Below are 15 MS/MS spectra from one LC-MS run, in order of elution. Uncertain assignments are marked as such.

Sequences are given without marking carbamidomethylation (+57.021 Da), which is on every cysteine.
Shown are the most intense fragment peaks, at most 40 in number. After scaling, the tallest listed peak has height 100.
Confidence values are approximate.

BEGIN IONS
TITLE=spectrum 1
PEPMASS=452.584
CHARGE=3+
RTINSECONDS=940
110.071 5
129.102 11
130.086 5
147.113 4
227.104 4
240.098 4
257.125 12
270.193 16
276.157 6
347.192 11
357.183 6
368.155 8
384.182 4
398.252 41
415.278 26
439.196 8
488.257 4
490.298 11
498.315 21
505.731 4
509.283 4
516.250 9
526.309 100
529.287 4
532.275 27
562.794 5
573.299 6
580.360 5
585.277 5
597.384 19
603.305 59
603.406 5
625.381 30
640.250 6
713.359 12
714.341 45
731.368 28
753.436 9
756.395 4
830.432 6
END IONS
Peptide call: RLQQVQAGQAEK [confident, 99%]
Mods: none
Assignments: 129.102 (y1-H2O); 130.086 (y1-NH3); 147.113 (y1); 257.125 (int. QQ); 270.193 (b2); 276.157 (y2); 347.192 (y3); 357.183 (y7-H2O²⁺); 398.252 (b3); 498.315 (a4); 509.283 (b4-NH3); 526.309 (b4); 532.275 (y5); 597.384 (a5); 603.305 (y6); 625.381 (b5); 713.359 (y7-H2O); 714.341 (y7-NH3); 731.368 (y7); 753.436 (b6); 830.432 (y8)

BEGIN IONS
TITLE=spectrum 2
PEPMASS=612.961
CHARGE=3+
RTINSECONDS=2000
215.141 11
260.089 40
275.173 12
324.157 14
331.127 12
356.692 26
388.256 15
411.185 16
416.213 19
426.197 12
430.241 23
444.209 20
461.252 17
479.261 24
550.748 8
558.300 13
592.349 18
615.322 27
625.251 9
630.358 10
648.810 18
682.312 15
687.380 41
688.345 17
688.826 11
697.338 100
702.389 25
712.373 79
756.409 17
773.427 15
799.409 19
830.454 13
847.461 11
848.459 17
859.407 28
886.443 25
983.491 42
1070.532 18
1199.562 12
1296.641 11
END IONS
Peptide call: SGDLAPPESPSSPGQASPR [confident, 99%]
Mods: none | From protein: Spermatogenesis associated 2-like (Spata2L, A0ABK0M6R4) | Organism: Rattus norvegicus
Assignments: 260.089 (b3); 324.157 (int. PPE); 356.692 (y7²⁺); 411.185 (int. PPES); 416.213 (a5); 426.197 (b5-H2O); 430.241 (y4); 444.209 (b5); 558.300 (y5); 615.322 (y6); 648.810 (y13²⁺); 688.345 (y14-H2O²⁺); 688.826 (y14-NH3²⁺); 697.338 (y14²⁺); 712.373 (y7); 799.409 (y8); 886.443 (y9); 983.491 (y10); 1070.532 (y11); 1199.562 (y12); 1296.641 (y13)

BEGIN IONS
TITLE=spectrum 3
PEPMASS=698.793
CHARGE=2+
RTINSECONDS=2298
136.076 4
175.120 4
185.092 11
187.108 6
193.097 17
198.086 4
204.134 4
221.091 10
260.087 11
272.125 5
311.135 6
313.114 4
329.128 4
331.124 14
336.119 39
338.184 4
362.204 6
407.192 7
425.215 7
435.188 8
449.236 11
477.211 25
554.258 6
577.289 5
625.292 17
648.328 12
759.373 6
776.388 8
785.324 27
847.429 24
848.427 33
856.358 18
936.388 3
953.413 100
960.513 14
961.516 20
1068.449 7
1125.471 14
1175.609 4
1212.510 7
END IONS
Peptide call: [Acetyl]-AASGDPACAESYR [confident, 99%]
Mods: acetylation on the N-terminus | From protein: Adenylosuccinate lyase (Adsl, A6HSY1) | Organism: Rattus norvegicus
Assignments: 136.076 (Imm-Y); 175.120 (y1); 185.092 (b2); 260.087 (int. SGD); 272.125 (b3); 311.135 (b4-H2O); 329.128 (int. PAC); 331.124 (int. ASGD); 338.184 (y2); 425.215 (y3); 477.211 (y8²⁺); 554.258 (y4); 625.292 (y5); 785.324 (y6); 856.358 (y7); 936.388 (y8-NH3); 953.413 (y8); 1068.449 (y9); 1125.471 (y10); 1212.510 (y11)
Likely also present: GYDVIAQAQSGTGK [z=2] - 204.134 (y2); 221.091 (b2); 336.119 (b3); 362.204 (y4); 435.188 (b4); 449.236 (y5); 648.328 (y7); 776.388 (y8); 847.429 (y9); 960.513 (y10)

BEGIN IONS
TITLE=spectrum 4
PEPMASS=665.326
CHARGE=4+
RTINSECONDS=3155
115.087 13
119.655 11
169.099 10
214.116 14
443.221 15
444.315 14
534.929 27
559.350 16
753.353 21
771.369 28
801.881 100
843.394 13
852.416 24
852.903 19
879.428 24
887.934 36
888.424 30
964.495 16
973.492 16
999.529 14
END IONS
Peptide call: AAAASAAEAGIATPGTEGERDSDDALLK [fairly confident, 90%]
Mods: none | From protein: 26S proteasome non-ATPase regulatory subunit 4 (Psmd4, A6K2U1) | Organism: Rattus norvegicus
Assignments: 115.087 (a2); 214.116 (b3); 443.221 (b6); 444.315 (y4); 534.929 (y15³⁺); 559.350 (y5); 753.353 (y14²⁺); 771.369 (b10); 801.881 (y15²⁺); 843.394 (y16-H2O²⁺); 852.416 (y16²⁺); 879.428 (y17-NH3²⁺); 887.934 (y17²⁺)

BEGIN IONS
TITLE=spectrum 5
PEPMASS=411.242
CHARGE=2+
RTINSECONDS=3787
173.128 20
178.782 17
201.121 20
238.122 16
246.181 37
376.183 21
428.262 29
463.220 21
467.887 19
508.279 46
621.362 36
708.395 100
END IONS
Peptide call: LSIFDVK [confident, 99%]
Mods: none | From protein: Small ribosomal subunit protein mS31 (Mrps31, B0BN56) | Organism: Rattus norvegicus
Assignments: 173.128 (a2); 201.121 (b2); 246.181 (y2); 463.220 (int. SIFD); 508.279 (y4); 621.362 (y5); 708.395 (y6)

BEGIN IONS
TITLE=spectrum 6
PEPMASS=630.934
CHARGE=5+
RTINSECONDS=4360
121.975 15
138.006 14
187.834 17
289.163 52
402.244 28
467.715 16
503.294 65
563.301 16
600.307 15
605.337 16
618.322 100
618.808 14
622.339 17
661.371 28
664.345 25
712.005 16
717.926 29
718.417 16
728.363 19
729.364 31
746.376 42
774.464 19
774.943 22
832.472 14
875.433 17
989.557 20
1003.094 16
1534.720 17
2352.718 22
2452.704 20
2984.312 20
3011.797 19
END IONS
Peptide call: GSGDNLAAWHPIKPHGILILGQEQDTLGGR [tentative, 60%]
Assignments: 289.163 (y3); 402.244 (y4); 503.294 (y5); 600.307 (y6-H2O); 618.322 (y6); 622.339 (b18³⁺); 728.363 (y7-H2O); 729.364 (y7-NH3); 746.376 (y7); 875.433 (y8)

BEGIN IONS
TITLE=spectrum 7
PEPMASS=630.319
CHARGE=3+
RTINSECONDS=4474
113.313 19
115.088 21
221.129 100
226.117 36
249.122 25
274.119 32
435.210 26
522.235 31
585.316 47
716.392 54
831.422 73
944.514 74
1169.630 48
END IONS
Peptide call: TFWSPTPQLDAQQEIK [fairly confident, 90%]
Mods: none | From protein: WD repeat-containing protein 41 (Wdr41, B2RYI7) | Organism: Rattus norvegicus
Assignments: 221.129 (a2); 249.122 (b2); 274.119 (int. WS); 435.210 (b3); 522.235 (b4); 585.316 (y10²⁺); 716.392 (y6); 831.422 (y7); 944.514 (y8); 1169.630 (y10)

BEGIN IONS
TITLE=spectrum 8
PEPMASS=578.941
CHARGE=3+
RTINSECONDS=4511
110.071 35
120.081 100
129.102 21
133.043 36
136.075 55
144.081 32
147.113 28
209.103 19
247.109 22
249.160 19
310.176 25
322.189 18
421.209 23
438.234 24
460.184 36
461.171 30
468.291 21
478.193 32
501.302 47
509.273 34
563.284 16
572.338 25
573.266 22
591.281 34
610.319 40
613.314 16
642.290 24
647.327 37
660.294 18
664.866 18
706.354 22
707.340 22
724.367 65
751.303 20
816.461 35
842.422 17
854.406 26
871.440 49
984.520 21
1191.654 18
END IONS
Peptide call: QYADICLFNTAQYK [confident, 99%]
Mods: only the fixed ones | From protein: Beta-arrestin-1 (Arrb1, P29066) | Organism: Rattus norvegicus
Assignments: 120.081 (Imm-F); 129.102 (y1-H2O); 133.043 (Imm-C(cam)); 136.075 (Imm-Y); 147.113 (y1); 310.176 (y2); 421.209 (y3-NH3); 438.234 (y3); 460.184 (b4-H2O); 461.171 (b4-NH3); 478.193 (b4); 509.273 (y4); 563.284 (a5); 573.266 (p-NH3³⁺); 591.281 (b5); 610.319 (y5); 706.354 (y6-H2O); 707.340 (y6-NH3); 724.367 (y6); 751.303 (b6); 854.406 (y7-NH3); 871.440 (y7); 984.520 (y8)

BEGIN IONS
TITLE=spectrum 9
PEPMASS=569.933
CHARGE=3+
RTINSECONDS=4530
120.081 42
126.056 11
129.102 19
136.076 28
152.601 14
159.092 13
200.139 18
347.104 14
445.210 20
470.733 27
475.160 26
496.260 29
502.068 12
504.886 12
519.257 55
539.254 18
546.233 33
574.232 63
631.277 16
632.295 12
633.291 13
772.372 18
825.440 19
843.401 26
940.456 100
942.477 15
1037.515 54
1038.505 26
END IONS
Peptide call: CEGAGVPPPAFEWYK [confident, 99%]
Mods: only the fixed ones | From protein: Neuronal growth regulator 1 (Negr1, Q9Z0J8) | Organism: Rattus norvegicus
Assignments: 120.081 (Imm-F); 129.102 (y1-H2O); 136.076 (Imm-Y); 159.092 (Imm-W); 347.104 (b3); 445.210 (int. PAFE); 470.733 (y7²⁺); 475.160 (b5); 496.260 (y3); 519.257 (y8²⁺); 546.233 (a6); 574.232 (b6); 772.372 (y5); 843.401 (y6); 940.456 (y7); 1037.515 (y8)

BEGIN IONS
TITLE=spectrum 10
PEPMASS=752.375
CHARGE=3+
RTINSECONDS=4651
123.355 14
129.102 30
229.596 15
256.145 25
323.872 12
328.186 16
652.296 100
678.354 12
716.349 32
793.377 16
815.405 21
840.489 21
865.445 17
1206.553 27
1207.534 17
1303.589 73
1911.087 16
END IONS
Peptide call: GGPWEVVVKPPNSDDEFLNR [fairly confident, 90%]
Mods: none | From protein: PNMA family member 3 (Pnma3, D3Z8Y9) | Organism: Rattus norvegicus
Assignments: 328.186 (int. EVV); 652.296 (y11²⁺); 678.354 (y5); 716.349 (y12²⁺); 793.377 (y6); 815.405 (y14²⁺); 1206.553 (y10); 1303.589 (y11)

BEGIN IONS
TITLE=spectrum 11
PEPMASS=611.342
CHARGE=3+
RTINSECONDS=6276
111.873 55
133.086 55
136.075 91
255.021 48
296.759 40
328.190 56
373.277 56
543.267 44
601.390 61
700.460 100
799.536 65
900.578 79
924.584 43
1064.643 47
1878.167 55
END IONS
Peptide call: VDLTNPEYTVVVEIIK [fairly confident, 90%]
Mods: none
Assignments: 136.075 (Imm-Y); 328.190 (b3); 373.277 (y3); 543.267 (b5); 601.390 (y5); 700.460 (y6); 799.536 (y7); 900.578 (y8)

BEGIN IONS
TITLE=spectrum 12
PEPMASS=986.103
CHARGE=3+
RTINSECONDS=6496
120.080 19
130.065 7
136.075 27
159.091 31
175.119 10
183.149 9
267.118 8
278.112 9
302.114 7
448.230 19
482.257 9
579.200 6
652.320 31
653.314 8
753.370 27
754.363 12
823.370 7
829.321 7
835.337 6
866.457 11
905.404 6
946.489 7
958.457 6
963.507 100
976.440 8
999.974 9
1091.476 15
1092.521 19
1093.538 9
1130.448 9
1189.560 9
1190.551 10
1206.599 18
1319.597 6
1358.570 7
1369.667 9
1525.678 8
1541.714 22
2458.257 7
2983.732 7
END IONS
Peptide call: YMYNQESVDWVGDYNEPLTGFSWR [fairly confident, 90%]
Mods: none
Assignments: 120.080 (Imm-F); 136.075 (Imm-Y); 159.091 (Imm-W); 175.119 (y1); 267.118 (a2); 278.112 (int. YN); 302.114 (int. DW); 448.230 (y3); 482.257 (y8²⁺); 652.320 (y5); 753.370 (y6); 829.321 (b6); 866.457 (y7); 905.404 (y15-NH3²⁺); 946.489 (y8-NH3); 963.507 (y8); 1130.448 (b9); 1189.560 (y10-NH3); 1206.599 (y10); 1369.667 (y11); 1541.714 (y13)

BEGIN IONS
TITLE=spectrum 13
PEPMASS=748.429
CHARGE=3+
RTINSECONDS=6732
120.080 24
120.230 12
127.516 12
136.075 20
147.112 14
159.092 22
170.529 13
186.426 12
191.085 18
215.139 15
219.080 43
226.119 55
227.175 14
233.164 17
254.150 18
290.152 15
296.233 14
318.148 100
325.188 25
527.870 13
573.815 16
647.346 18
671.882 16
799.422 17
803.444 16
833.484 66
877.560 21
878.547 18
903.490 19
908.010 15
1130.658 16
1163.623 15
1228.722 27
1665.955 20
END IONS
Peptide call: M[Oxidation]AVLFPQVIVDHPFLFLIK [fairly confident, 90%]
Mods: oxidation on M1 | From protein: Neuroserpin (Serpini1, Q9JLD2) | Organism: Rattus norvegicus
Assignments: 120.080 (Imm-F); 147.112 (y1); 191.085 (a2); 219.080 (b2); 226.119 (int. PQ); 227.175 (int. LI); 254.150 (b3-CH4SO); 290.152 (a3); 318.148 (b3); 325.188 (int. PQV); 833.484 (y14²⁺); 877.560 (y7); 1228.722 (y10); 1665.955 (y14)

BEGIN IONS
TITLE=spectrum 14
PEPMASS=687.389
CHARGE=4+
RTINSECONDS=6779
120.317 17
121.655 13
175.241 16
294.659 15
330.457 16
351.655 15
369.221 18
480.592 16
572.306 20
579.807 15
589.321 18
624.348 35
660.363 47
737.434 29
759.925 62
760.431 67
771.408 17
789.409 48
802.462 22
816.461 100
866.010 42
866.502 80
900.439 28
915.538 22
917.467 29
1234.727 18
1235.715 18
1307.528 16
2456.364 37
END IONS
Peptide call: LREPQLLEAIAHFLVVQEAQLNSK [fairly confident, 90%]
Mods: none | From protein: Fas-activated serine/threonine kinase (Fastk, A0A8I6AQA7) | Organism: Rattus norvegicus
Assignments: 369.221 (b6²⁺); 572.306 (y5-NH3); 589.321 (y5); 624.348 (b5); 660.363 (y6); 737.434 (b6); 759.925 (b13²⁺); 760.431 (b13²⁺ 13C); 771.408 (y7-H2O); 789.409 (y7); 816.461 (b14²⁺); 866.010 (b15²⁺); 900.439 (y8-NH3); 915.538 (b16²⁺); 917.467 (y8); 1234.727 (b11)

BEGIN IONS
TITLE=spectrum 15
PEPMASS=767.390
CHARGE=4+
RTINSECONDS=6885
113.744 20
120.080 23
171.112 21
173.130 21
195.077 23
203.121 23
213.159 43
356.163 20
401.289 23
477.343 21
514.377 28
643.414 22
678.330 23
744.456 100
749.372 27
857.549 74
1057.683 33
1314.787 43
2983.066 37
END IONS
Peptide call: MVTLYDNEEVGSESAQGAQSLLTELILR [tentative, 60%]
Assignments: 203.121 (a2); 401.289 (y3); 514.377 (y4); 643.414 (y5); 744.456 (y6); 857.549 (y7)

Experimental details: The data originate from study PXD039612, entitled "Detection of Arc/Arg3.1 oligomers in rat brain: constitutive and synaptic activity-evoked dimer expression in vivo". Species sampled: Rattus norvegicus. Peptides were produced with trypsin as the protease. Tandem mass spectra were obtained on Orbitrap Exploris 480 by means of HCD fragmentation.